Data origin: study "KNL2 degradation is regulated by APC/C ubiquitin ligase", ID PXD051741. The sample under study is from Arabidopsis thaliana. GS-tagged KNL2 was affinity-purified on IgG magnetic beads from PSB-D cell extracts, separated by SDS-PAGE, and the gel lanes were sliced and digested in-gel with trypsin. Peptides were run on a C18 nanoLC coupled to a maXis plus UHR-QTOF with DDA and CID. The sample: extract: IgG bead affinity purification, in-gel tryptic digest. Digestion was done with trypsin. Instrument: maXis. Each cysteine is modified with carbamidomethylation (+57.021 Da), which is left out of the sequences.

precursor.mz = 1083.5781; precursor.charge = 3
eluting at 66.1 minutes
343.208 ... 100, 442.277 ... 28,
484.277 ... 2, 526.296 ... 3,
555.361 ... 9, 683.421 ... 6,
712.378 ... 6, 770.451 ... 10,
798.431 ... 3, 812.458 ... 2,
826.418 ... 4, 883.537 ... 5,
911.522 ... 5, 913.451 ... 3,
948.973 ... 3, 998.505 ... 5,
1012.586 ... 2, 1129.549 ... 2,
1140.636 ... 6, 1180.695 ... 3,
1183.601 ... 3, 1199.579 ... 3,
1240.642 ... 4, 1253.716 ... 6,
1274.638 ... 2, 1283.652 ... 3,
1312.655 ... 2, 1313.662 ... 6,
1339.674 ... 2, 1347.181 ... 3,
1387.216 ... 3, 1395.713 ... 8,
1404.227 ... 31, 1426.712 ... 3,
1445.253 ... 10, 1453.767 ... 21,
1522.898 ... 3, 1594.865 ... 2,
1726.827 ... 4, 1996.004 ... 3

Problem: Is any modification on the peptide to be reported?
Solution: Modifications to report: none.

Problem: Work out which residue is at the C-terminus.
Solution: R = arginine.

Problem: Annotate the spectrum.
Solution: 343.208: y3+, 442.277: y4+, 555.361: y5+, 683.421: y6+, 770.451: y7+, 883.537: y8+, 1012.586: y9+, 1140.636: y10+, 1253.716: y11+, 1522.898: y14+, 526.296: b5+, 712.378: b6+, 826.418: b7+, 913.451: b8+, 1199.579: b11+, 1312.655: b12+, 1426.712: b13+, 1726.827: b15+, 1996.004: b18+, 484.277: internal LQEL

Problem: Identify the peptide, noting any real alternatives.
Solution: AVQLNWNSSQALNNWGLVLQELSQIVPAR (confidence 99%)

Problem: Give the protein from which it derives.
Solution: Protein HLB1 (HLB1, Q9FHY8), residues 308 to 336 (other genes whose proteins hold it: 3).